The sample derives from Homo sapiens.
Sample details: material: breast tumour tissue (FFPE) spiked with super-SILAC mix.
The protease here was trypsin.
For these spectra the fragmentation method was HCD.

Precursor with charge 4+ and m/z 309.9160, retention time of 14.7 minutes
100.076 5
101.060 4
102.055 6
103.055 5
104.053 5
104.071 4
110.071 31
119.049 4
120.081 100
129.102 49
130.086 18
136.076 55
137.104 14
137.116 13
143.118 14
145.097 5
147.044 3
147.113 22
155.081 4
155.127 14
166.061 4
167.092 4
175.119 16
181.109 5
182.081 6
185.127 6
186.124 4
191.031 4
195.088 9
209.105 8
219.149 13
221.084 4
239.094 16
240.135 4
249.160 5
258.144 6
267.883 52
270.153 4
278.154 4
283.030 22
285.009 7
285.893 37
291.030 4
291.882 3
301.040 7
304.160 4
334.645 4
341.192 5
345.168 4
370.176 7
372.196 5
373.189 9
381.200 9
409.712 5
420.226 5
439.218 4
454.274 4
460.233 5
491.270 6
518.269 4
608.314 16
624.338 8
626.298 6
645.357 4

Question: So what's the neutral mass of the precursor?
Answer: Neutral mass = 4 × (m/z − 1.00728) = 1235.635 Da.

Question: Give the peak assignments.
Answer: 147.11 is y1 +K, 439.22 is y3 +YE, 624.34 is y5 +GK, 381.20 is y6(2+) +H, 409.71 is y7(2+) +G, 460.23 is y8(2+) +T, 129.10 is y1-H2O, 130.09 is y1-NH3, 258.14 is y2-H2O, 304.16 is y5-NH3(2+), 372.20 is y6-H2O(2+), 219.15 is a2, 102.06 is imm(E), 110.07 is imm(H), 120.08 is imm(F), 136.08 is imm(Y)

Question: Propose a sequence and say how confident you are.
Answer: FVATGHGKYEK
Posterior probability: 99%
Other contenders: none

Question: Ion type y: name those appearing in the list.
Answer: y1, y3, y5, y6, y7 and y8.

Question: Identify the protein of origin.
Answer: Lymphocyte-specific protein 1 (LSP1, P33241), residues 320 to 330.